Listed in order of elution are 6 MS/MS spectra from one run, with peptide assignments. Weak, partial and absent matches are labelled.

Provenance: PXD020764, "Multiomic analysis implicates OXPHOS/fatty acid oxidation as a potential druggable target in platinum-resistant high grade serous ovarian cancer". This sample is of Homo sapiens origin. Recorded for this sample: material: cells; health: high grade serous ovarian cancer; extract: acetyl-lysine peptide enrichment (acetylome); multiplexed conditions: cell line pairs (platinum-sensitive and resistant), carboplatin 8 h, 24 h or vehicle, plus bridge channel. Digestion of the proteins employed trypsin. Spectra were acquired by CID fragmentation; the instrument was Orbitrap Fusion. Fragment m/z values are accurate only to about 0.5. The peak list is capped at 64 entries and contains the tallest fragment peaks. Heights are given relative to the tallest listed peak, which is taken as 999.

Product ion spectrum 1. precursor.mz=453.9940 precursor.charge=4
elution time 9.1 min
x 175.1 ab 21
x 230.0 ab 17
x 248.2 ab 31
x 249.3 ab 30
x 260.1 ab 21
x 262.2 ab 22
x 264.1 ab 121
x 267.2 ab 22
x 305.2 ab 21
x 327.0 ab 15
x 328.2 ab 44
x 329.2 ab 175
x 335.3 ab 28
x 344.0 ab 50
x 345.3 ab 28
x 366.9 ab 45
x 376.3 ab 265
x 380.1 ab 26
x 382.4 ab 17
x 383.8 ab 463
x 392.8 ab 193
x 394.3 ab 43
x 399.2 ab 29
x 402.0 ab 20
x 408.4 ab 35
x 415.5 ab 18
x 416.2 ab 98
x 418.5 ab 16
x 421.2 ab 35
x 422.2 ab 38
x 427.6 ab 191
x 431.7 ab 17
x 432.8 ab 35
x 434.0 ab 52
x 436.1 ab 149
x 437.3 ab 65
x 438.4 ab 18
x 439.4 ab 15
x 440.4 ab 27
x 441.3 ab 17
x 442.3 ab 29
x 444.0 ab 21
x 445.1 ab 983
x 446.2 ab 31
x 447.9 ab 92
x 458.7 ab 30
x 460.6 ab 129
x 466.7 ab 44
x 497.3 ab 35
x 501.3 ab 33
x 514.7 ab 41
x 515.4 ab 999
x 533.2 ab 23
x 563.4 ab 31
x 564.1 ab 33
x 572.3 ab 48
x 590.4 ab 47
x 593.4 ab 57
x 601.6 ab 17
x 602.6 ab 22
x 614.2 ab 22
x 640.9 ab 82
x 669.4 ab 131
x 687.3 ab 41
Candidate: (+229.16)-GEPHHELPPGSTK(+42.01)R - firm, 99%
Chemical formula: C76[13C]4H126N23[15N]O24; Calculated monoisotopic mass: 1811.9481 Da; Protein match: Cellular tumor antigen p53 (TP53, P04637)
Marked peaks: y1 175.1 | y2 345.3 | y4 533.2 | y5 590.4 | y6 687.3 | y7(2+) 392.8 | b2 416.2 | b7(2+) 515.4 | b8(3+) 376.3 | b10(2+) 640.9 | b10(3+) 427.6 | y6-H2O 669.4 | y7-H2O(2+) 383.8

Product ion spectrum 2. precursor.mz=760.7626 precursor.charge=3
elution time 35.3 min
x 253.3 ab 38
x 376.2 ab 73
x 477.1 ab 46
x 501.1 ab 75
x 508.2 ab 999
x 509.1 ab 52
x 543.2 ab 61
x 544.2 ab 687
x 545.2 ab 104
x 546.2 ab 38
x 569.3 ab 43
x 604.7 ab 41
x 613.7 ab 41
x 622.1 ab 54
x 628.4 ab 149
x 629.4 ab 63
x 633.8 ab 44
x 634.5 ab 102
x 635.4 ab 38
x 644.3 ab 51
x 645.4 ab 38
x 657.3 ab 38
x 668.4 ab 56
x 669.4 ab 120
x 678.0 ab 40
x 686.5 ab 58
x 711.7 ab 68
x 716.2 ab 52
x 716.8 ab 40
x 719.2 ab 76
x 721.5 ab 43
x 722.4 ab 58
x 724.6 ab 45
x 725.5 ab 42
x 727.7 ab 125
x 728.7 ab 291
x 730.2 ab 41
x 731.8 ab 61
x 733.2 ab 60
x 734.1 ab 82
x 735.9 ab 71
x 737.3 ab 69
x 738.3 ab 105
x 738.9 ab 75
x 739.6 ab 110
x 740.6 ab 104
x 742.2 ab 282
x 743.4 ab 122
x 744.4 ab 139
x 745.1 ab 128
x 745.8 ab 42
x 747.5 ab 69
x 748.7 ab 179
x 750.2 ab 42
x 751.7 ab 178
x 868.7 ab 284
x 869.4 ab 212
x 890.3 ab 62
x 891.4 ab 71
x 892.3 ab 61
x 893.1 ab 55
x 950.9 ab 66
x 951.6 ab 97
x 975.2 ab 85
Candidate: (+229.16)-RDPALNSGVSQK(+42.01)PDPAK(+229.16) - good, 85%
Chemical formula: C93[13C]8H168N26[15N]2O31; Calculated monoisotopic mass: 2279.2639 Da; Protein match: DNA topoisomerase 2-alpha (TOP2A, P11388)
Marked peaks: y1 376.2 | y3 544.2 | b2 501.1 | b4 669.4 | b10(2+) 613.7 | b14(2+) 868.7 | y5-H2O 738.3 | y3 isotope 545.2

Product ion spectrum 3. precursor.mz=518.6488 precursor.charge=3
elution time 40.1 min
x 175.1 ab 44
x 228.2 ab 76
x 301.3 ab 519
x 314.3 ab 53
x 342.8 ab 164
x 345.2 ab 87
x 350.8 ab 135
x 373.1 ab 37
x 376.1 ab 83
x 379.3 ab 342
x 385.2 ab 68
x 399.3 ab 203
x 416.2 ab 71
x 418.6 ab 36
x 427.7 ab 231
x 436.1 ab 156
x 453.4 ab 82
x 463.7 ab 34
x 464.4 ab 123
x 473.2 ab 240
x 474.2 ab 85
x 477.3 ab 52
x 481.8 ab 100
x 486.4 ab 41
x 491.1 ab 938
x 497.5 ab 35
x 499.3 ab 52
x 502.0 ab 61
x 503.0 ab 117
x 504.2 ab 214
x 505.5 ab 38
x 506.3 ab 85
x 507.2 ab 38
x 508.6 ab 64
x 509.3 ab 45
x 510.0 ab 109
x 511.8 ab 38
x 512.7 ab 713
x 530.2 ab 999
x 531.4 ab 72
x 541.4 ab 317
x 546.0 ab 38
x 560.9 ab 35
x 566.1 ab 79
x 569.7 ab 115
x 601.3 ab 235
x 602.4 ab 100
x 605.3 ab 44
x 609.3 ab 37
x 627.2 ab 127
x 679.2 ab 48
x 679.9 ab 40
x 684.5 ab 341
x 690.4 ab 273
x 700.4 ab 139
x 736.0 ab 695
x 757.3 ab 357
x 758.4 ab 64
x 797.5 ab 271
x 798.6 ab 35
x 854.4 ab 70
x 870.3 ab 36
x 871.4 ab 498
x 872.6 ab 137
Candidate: (+229.16)-APEVDIK(+42.01)GPK(+229.16) - fair, 65%
Marked peaks: y1 376.1 | y2 473.2 | y3 530.2 | y4 700.4 | y4(2+) 350.8 | y9(2+) 627.2 | b1 301.3 | b6 854.4 | b6(2+) 427.7 | b8(2+) 541.4 | a3 499.3 | y2 isotope 474.2 | y3 isotope 531.4

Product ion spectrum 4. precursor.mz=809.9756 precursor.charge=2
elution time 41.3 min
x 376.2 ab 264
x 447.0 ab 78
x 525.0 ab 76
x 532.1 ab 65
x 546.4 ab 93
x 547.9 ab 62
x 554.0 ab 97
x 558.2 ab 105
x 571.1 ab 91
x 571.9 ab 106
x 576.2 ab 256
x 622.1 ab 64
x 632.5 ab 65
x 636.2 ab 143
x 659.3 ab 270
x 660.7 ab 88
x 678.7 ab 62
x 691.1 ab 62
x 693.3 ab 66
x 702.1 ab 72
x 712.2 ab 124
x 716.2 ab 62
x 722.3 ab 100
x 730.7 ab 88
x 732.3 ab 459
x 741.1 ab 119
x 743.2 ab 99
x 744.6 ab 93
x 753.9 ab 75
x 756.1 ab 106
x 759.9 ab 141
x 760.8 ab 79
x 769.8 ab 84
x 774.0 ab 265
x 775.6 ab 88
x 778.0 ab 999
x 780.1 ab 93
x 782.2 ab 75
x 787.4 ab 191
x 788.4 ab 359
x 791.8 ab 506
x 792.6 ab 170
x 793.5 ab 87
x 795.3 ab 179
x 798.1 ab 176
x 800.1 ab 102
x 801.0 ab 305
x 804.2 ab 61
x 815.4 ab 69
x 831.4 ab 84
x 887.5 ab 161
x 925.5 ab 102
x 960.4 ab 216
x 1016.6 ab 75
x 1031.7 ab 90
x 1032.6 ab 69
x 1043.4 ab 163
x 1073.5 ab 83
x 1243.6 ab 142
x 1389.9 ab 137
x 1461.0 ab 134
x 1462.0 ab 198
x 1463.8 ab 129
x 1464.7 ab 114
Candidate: (+229.16)-GSGTAEVELK(+42.01)K(+229.16) - firm, 99%
Chemical formula: C65[13C]8H125N15[15N]2O23; Calculated monoisotopic mass: 1617.9343 Da; Protein match: Pyruvate kinase PKM (PKM, P14618)
Marked peaks: y1 376.2 | y2 546.4 | y3 659.3 | y4 788.4 | y5 887.5 | y6 1016.6 | b6 732.3 | b7 831.4 | b8 960.4 | b9 1073.5 | b10 1243.6 | precursor-H2O(2+) 801.0

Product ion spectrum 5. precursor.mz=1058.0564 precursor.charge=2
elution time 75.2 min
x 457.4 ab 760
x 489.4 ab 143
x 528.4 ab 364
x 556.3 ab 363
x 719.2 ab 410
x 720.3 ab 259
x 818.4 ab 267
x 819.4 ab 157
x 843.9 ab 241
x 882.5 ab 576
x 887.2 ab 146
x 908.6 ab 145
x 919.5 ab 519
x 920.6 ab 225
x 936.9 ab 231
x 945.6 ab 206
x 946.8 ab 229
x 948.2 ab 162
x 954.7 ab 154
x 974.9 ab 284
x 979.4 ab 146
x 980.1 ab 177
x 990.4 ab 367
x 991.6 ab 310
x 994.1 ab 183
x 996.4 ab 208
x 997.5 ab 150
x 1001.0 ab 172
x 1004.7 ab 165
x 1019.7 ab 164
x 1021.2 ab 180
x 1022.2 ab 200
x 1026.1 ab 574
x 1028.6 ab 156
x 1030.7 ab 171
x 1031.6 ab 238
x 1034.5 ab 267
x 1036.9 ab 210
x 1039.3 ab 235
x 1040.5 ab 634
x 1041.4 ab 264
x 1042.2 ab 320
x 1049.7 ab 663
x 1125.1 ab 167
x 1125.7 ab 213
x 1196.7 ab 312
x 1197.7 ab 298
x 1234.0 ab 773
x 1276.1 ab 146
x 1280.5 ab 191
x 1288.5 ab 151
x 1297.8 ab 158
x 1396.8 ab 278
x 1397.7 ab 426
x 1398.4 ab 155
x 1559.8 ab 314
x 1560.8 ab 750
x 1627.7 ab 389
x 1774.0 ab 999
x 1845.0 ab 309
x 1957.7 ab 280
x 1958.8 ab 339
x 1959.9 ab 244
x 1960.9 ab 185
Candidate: (+229.16)-INVYYNEATGGK(+42.01)YVPR - firm, 99%
Chemical formula: C94[13C]4H148N23[15N]O28; Calculated monoisotopic mass: 2114.0999 Da; Protein match: Tubulin beta-4B chain (TUBB4B, P68371)
Marked peaks: y7 818.4 | y8 919.5 | y9 990.4 | y11 1234.0 | y12 1396.8 | y13 1559.8 | y15(2+) 887.2 | b2 457.4 | b3 556.3 | b4 719.2 | b5 882.5 | b6 996.4 | b7 1125.7 | b8 1196.7 | b9 1297.8 | b6-NH3 979.4 | a3 528.4 | y7 isotope 819.4 | y8 isotope 920.6 | b6 isotope 997.5 | b8 isotope 1197.7

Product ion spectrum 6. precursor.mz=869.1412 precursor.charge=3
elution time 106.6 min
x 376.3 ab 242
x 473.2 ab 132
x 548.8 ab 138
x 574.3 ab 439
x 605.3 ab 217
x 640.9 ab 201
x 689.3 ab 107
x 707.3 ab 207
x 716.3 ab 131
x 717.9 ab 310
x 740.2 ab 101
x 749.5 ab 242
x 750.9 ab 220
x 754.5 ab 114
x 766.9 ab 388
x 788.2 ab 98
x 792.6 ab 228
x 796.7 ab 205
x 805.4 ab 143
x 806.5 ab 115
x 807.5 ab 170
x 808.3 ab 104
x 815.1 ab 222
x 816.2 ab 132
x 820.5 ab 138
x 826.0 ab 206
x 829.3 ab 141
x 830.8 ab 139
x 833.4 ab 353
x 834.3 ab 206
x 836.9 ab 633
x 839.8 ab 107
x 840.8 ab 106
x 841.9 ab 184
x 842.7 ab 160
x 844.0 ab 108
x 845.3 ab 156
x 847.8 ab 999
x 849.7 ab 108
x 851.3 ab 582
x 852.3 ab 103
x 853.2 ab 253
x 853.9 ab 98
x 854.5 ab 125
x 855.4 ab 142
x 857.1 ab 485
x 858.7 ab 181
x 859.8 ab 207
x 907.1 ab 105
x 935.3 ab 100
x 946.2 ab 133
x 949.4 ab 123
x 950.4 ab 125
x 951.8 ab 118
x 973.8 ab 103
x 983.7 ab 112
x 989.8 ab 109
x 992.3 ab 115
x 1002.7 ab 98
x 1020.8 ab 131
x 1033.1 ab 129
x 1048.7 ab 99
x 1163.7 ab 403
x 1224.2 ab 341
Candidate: (+229.16)-VINEPTAAALAYGLDK(+42.01)SEDK(+229.16) - tentative, 60%
Marked peaks: y1 376.3 | y4 707.3 | b10(2+) 605.3 | b11(2+) 640.9 | b13(2+) 750.9 | b14(2+) 807.5 | b16(2+) 950.4